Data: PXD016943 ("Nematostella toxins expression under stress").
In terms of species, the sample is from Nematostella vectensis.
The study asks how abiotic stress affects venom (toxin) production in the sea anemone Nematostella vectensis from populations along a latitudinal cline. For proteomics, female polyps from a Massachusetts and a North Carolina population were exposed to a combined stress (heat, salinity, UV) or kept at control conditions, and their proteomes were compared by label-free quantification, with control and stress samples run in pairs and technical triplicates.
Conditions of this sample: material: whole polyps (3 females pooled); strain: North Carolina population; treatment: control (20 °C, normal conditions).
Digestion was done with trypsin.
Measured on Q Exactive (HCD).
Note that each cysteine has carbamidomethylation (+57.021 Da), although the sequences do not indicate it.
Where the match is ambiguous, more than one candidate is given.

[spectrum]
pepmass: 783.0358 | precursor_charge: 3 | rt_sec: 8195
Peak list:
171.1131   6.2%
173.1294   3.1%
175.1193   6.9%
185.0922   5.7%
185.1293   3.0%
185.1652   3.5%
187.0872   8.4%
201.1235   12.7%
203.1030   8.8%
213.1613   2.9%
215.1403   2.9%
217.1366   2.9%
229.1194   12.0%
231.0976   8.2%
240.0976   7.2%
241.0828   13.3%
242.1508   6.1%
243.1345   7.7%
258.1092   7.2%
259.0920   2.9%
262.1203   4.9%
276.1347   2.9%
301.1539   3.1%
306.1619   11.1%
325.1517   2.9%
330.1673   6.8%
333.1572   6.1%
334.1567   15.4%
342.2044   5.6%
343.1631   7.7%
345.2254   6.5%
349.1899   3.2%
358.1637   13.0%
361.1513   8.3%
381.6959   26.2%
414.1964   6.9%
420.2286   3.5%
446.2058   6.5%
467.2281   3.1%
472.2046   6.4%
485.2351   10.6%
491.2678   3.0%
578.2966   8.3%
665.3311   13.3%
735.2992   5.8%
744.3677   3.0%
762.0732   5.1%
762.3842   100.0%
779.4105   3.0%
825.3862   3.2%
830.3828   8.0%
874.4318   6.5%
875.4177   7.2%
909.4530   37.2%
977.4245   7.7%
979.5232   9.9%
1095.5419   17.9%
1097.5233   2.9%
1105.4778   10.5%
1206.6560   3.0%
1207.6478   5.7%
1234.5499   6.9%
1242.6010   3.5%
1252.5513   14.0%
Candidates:
1. TEGGFGEGLEQFWFPSSAAAMK, 99%
Formula: C107H151N25O33S
Calculated monoisotopic mass: 2346.0627 Da
Precursor mass error: +9.7 ppm
Explained intensity: 66%
Cleavages seen: 12 of 21
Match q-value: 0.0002
Measured neutral mass: 2346.086 Da
Stretches of unproven order: T1-E2, G3-G8, L9-E10, A20-K22
Assigned peaks:
ion	m/z
y(3)	349.1899
y(4)	420.2286
y(5)	491.2678
y(6)	578.2966
y(7)	665.3311
y(8)	762.3842
y(8)++	381.6959
y(9)	909.4530
y(10)	1095.5419
y(11)	1242.6010
b(2)	231.0976
b(8)	735.2992
b(10)	977.4245
b(11)	1105.4778
b(12)	1252.5513
y(8)-H2O	744.3677
b(12)-H2O	1234.5499
a(2)	203.1030
GL internal	171.1131
PS internal	185.0922
LE-CO internal	215.1403
EQ-H2O internal	240.0976
LE internal	243.1345
EQ internal	258.1092
GGF internal	262.1203
QF internal	276.1347
SAAA internal	301.1539
FW-CO internal	306.1619
FW internal	334.1567
PSSA internal	343.1631
PSSAA internal	414.1964
PSSAAA internal	485.2351